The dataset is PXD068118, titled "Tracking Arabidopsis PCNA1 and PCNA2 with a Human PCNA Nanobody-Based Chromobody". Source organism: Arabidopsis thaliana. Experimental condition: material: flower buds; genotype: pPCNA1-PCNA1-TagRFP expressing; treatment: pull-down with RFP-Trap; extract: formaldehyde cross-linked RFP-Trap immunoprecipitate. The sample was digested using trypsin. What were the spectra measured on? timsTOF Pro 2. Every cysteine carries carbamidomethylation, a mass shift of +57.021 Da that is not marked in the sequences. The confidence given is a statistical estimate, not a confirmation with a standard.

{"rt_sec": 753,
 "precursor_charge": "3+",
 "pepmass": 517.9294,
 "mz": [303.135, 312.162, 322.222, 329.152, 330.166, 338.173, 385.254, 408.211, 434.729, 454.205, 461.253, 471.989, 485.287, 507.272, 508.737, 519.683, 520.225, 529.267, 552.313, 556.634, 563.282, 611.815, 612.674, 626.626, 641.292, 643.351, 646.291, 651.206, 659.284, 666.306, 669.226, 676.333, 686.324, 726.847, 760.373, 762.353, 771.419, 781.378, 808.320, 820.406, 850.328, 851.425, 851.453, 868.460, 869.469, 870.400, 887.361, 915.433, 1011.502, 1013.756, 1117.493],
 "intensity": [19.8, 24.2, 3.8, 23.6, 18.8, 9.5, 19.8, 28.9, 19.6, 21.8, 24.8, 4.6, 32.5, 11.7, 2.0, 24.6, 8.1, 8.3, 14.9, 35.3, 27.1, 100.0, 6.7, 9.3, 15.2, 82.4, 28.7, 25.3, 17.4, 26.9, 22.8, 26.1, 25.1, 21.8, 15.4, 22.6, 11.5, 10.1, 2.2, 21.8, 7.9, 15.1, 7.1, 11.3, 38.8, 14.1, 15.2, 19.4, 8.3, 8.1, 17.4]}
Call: VTEPDAAPQPDGAKR
ID confidence: 0.99
Modifications: none | Precursor mass error: -1.6 ppm | Explained intensity: 42% | Bond coverage: 7 of 14 | Residues whose order the peaks leave open: D5-A7, P10-R15
Fragment ions: 611.815 is y12(2+), 643.351 is y6, 408.211 is y12(3+), 563.282 is y11(2+), 666.306 is b7-H2O, 676.333 is y13(2+), 461.253 is y9-H2O(2+), 726.847 is y14(2+), 434.729 is y8(2+), 330.166 is b3, 851.425 is y8-NH3, 771.419 is y7, 868.460 is y8, 781.378 is b8, 529.267 is y5-NH3